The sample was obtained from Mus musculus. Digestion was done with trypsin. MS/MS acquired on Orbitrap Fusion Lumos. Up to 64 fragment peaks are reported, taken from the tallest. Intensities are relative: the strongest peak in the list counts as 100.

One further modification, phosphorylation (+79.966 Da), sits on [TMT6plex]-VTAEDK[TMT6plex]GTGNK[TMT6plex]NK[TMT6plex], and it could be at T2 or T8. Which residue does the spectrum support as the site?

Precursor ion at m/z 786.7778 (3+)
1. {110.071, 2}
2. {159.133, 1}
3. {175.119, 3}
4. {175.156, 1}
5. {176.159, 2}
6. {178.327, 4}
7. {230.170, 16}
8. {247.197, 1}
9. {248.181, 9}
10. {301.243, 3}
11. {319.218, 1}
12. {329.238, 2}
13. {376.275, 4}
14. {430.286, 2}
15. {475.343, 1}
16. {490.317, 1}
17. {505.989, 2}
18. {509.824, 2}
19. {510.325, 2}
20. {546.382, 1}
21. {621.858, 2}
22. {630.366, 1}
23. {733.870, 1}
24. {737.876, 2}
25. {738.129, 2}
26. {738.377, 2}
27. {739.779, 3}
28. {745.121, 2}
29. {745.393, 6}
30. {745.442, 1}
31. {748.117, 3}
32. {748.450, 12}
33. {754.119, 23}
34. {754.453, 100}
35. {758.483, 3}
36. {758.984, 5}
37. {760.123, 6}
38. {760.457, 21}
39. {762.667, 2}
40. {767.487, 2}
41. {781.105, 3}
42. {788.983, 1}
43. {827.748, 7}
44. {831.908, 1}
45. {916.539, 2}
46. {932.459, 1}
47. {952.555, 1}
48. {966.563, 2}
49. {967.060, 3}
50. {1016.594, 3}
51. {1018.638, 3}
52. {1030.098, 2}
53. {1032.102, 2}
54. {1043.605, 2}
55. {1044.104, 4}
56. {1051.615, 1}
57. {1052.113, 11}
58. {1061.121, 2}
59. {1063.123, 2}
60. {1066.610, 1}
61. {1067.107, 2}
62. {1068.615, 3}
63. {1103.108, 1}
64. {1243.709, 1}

The modification is assigned to T8: [TMT6plex]-VTAEDK[TMT6plex]GT[Phospho]GNK[TMT6plex]NK[TMT6plex]. Placement on T8 fits b2 at 430.286, b4 at 630.366 and b5 at 745.393; placement on T2 does not.

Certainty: very high
Assignments:
y1: 376.275
y2: 490.317
y5: 1018.638
y5^2+: 509.824
b1: 329.238
b2: 430.286
b4: 630.366
b5: 745.393
y8-H3PO4^2+: 758.483
y12-H3PO4^2+: 966.563
b8-H3PO4^2+: 621.858
a1: 301.243
p-H3PO4^3+: 754.119
p-NH3^3+: 781.105
tag ion: 230.170
y5^2+ iso1: 510.325
y8-H3PO4^2+ iso1: 758.984
y12-H3PO4^2+ iso1: 967.060